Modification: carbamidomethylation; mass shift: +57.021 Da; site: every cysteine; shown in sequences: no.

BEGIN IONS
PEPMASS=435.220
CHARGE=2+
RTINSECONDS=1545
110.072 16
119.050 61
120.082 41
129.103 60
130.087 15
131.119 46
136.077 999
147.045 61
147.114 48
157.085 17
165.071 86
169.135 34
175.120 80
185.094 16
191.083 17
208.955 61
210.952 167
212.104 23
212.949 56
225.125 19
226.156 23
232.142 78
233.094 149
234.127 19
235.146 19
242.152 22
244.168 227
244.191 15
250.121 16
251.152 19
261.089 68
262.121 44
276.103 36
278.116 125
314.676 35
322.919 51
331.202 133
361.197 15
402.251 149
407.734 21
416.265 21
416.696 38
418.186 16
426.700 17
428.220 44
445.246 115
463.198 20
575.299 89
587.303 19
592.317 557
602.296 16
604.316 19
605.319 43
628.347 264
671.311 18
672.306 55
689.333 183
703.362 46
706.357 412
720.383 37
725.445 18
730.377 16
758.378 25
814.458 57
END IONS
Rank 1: YNGFNVR
How sure: 45%
Marked peaks: 120.082 Imm-F, 136.077 Imm-Y, 175.120 y1, 250.121 a2, 261.089 b2-NH3, 262.121 int(FN), 278.116 b2, 426.700 precursor-NH3(2+), 575.299 y5-NH3, 592.317 y5, 689.333 y6-NH3, 706.357 y6

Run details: This sample is of Homo sapiens origin. Precursor fragmentation: HCD.